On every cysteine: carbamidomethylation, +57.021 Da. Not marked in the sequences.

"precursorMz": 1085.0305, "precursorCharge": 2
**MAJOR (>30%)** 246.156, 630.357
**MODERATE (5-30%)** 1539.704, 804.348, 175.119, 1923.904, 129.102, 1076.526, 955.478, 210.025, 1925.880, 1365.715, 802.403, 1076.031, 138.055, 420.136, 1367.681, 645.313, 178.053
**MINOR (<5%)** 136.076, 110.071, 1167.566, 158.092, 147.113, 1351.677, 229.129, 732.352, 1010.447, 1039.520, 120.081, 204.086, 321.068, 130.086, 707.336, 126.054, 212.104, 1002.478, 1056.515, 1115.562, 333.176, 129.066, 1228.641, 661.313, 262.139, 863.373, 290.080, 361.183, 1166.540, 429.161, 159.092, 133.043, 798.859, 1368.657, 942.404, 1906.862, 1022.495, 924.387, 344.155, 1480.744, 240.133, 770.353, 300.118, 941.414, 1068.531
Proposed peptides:
1. CCVIRDHLLAEGDGVLDAR, probability 0.99
Calculated monoisotopic mass: 2168.0467 Da
Bonds covered: 13 of 18
Source protein: Profilin-3 (PFN3, P60673)
Location: 71-89
Residues whose order the peaks leave open: I4-R5, A10-E11, G12-D13, V15-L16
Assignments:
110.07 → imm(H)
133.04 → a1
158.09 → y1-17
175.12 → y1
229.13 → y2-17
246.16 → y2
321.07 → b2
344.16 → y3-17
361.18 → y3
420.14 → b3
630.36 → y6
732.35 → y14-17^2
770.35 → b13^2
798.86 → b14^2
802.40 → y8
804.35 → b6
924.39 → b7-17
941.41 → b7
1002.48 → y10
1076.03 → prec-18^2
1076.53 → prec-17^2
1115.56 → y11
1167.57 → b9
1228.64 → y12
1365.72 → y13
1480.74 → y14
1539.70 → b13
1906.86 → b17-17
1923.90 → b17

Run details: The sample was sourced from Homo sapiens. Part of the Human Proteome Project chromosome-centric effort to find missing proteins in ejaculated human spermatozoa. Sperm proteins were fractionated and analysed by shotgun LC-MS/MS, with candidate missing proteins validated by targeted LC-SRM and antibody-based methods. Recorded for this sample: material: ejaculated spermatozoa. Protease used: trypsin. Ions fragmented via HCD.